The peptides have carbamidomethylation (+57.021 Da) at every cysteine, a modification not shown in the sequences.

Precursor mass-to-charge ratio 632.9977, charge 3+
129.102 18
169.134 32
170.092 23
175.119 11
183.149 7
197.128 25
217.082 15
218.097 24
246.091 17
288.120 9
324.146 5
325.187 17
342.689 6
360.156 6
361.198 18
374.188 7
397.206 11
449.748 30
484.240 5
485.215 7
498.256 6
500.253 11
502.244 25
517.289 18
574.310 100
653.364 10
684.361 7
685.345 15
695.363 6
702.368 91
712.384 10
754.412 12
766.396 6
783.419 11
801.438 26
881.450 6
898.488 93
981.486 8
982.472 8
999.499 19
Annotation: internal PV-CO at 169.13 | y1 at 175.12 | internal PV at 197.13 | internal DT at 217.08 | a2 at 218.10 | b2 at 246.09 | internal ADT at 288.12 | internal PVQ at 325.19 | y2 at 361.20 | b3 at 374.19 | internal PLAD at 397.21 | y8++ at 449.75 | b4-NH3 at 485.22 | internal PLADT at 498.26 | b9++ at 500.25 | b4 at 502.24 | y4 at 517.29 | y5 at 574.31 | y6-NH3 at 685.35 | y6 at 702.37 | b6 at 712.38 | b7-NH3 at 766.40 | b7 at 783.42 | y7 at 801.44 | y8 at 898.49 | b9-H2O at 981.49 | b9-NH3 at 982.47 | b9 at 999.50
Assignment: NMKQPLADTPVQGGVWR (prob. 0.99)
Mods: none
Chemical formula: C83H133N25O24S
Error: +1.9 ppm
Bonds covered: 12 of 16
Protein: Diphthine methyltransferase (DPH7, Q9BTV6)
Location: 271-287
Organism: Homo sapiens
Observed mass: 1895.971 Da
Residues whose order the peaks leave open: N1-M2, P5-L6, D8-T9, G14-V15

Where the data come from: The sample material stems from Homo sapiens. The proteins underwent trypsin digestion. Fragmentation method: HCD.